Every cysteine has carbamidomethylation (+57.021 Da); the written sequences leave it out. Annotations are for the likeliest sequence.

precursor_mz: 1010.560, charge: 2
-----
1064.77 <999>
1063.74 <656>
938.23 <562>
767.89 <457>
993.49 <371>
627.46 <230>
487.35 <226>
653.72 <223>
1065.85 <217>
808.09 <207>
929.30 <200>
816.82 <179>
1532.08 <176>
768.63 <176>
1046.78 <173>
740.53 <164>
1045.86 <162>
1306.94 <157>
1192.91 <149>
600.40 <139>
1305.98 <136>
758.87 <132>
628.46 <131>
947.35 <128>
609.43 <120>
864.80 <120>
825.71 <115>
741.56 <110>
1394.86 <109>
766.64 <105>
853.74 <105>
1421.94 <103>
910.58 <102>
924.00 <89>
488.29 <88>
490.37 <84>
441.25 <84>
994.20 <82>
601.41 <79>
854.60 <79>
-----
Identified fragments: 490.37: y4; 627.46: y5; 740.53: y6; 853.74: y7; 1063.74: y9; 1305.98: y11; 653.72: y11²⁺; 767.89: y13²⁺; 487.35: b4; 600.40: b5; 609.43: y5-H2O; 1046.78: y9-NH3; 488.29: b4 13C
Candidates:
  (pyro)-QFLDIDNKPILIHTIEK 90%
  (pyro)-QFLDLDNKPILIHTLEK 5%
The I/L forms fit the peaks equally well.
PTMs: cyclisation to pyroglutamate on the N-terminus
Monoisotopic mass: 2019.1041 Da
Explained intensity: 35%
Cleavages seen: 8 of 16
Precursor neutral mass: 2019.105 Da
Residues the ladder does not order: Q1-D4, N7-K8, P9-I10, T14-K17

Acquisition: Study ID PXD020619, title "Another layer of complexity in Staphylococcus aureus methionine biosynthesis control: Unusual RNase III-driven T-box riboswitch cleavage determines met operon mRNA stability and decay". The sample under study is from Staphylococcus aureus subsp. aureus str. Newman. Cleavage enzyme: trypsin. Fragment masses are of low resolution, good to about 0.5 m/z.